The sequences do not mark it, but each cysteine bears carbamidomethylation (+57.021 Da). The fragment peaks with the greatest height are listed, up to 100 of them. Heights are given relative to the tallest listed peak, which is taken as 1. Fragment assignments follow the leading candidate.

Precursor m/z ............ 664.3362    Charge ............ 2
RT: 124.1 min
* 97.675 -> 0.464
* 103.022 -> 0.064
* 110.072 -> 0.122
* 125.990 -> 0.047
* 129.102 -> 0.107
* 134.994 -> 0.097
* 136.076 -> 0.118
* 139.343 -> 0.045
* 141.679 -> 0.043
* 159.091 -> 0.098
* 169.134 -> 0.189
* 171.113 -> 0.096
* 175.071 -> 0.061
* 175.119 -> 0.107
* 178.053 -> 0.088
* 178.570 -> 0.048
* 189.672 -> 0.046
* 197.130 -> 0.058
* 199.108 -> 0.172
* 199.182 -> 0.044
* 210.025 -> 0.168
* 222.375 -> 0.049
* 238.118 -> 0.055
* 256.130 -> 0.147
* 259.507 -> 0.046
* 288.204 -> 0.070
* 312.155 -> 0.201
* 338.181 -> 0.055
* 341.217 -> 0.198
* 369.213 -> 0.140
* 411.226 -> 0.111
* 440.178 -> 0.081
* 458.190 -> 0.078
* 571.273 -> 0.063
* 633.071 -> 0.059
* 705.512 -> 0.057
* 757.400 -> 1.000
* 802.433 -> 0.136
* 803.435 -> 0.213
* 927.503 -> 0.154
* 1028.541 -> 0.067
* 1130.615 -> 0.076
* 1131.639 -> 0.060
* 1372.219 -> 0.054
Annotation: immonium W (159.091) | a2 (175.071) | int. PTG-H2O (238.118) | int. PTG (256.130) | y2 (288.204) | int. PTGI (369.213) | b5-H2O (440.178) | b5 (458.190) | b6 (571.273) | y6 (757.400) | y8 (927.503) | y9 (1028.541)
Top candidate: DSPTGIPAWN(+0.98)RL
ID confidence: more likely than not, 80%
Neutral mass: 1326.658 Da

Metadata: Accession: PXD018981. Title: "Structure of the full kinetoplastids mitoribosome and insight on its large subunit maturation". Species listed for the study: Leishmania tarentolae and Trypanosoma cruzi cruzi. The proteins had been digested by trypsin. The spectra come from Q Exactive, and fragmentation was by HCD.